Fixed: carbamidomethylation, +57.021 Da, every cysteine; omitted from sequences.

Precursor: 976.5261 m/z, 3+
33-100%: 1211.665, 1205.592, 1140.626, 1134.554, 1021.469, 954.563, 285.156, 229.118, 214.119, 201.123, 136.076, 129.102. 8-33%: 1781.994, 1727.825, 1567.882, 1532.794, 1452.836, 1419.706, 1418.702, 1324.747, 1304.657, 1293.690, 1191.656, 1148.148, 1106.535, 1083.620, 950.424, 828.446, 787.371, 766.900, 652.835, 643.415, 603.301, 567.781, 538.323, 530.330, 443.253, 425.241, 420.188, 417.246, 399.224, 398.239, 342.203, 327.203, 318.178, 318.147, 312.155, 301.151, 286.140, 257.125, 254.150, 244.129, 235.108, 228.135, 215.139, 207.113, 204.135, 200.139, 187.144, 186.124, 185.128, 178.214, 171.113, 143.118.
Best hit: DILGM[Oxidation]SEGTIITLDKLAGEPVDILVNGK (confidence 0.99)
Modified residues: oxidation on M5
Elemental formula: C128H219N31O44S
Precursor error: -0.3 ppm
Share of listed intensity explained: 59%
Precursor neutral mass: 2926.556 Da
Explained peaks:
201.123  a2
229.118  b2
954.563  y9
129.102  y1-H2O
1211.665  y12
214.119  internal VN
1140.626  y11
318.178  y3
530.330  y5
1324.747  y13
417.246  y4
244.129  internal DK
215.139  internal TI
1452.836  y14
643.415  y6
1148.148  y22^2
312.155  internal PVD
143.118  internal LG-CO
301.151  y3-NH3
171.113  internal LG
1191.656  y23^2
327.203  internal LVN
185.128  internal LA
425.241  internal PVDI
399.224  b4
1293.690  y25^2
538.323  internal PVDIL
1567.882  y15
186.124  y2-H2O
342.203  b3
187.144  internal TI-CO
318.147  internal LGM[Oxidation]
1781.994  y17
204.135  y2
443.253  internal ITLD

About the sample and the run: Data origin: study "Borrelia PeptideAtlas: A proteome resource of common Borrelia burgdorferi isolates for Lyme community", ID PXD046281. Derived from Borreliella burgdorferi. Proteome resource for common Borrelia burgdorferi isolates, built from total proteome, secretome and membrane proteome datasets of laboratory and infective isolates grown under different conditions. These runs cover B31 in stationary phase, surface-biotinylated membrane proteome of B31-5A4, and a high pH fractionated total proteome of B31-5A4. Sample conditions: run type: fraction series; strain: B31-5A4; extract: total proteome, high pH reversed-phase fractionation; fraction: fraction 5.